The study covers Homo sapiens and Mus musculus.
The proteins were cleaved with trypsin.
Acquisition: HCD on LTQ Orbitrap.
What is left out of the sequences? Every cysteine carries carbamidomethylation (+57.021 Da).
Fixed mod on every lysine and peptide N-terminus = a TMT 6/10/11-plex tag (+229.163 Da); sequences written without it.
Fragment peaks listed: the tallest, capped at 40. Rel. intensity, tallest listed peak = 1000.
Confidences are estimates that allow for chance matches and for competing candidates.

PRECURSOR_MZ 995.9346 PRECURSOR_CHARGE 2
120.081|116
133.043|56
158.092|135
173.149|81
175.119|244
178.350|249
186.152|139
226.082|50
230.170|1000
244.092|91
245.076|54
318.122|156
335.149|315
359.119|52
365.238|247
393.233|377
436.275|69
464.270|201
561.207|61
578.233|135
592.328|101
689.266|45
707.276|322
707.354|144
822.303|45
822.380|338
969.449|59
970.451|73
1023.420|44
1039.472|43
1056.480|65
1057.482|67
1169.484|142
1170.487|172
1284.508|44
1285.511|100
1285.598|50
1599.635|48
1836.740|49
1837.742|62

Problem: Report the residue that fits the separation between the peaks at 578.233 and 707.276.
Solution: The observed gap, 129.043, agrees with the residue mass of glutamate (E), 129.043.

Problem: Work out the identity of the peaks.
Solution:
120.081	Imm-F
133.043	Imm-C(cam)
158.092	y1-NH3
175.119	y1
230.170	tag ion
244.092	int(QD)
245.076	int(DE)
318.122	y2-NH3
335.149	y2
359.119	int(QDD)
365.238	a1
393.233	b1
436.275	a2
464.270	b2
561.207	y4-NH3
578.233	y4
592.328	b3
689.266	y5-H2O
707.276	y5
707.354	b4
822.303	y6
822.380	b5
969.449	b6
1056.480	b7
1057.482	b7 iso1
1169.484	y9
1170.487	y9 iso1
1284.508	y10

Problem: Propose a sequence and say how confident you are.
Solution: YAQDDFSLDENECR (99%)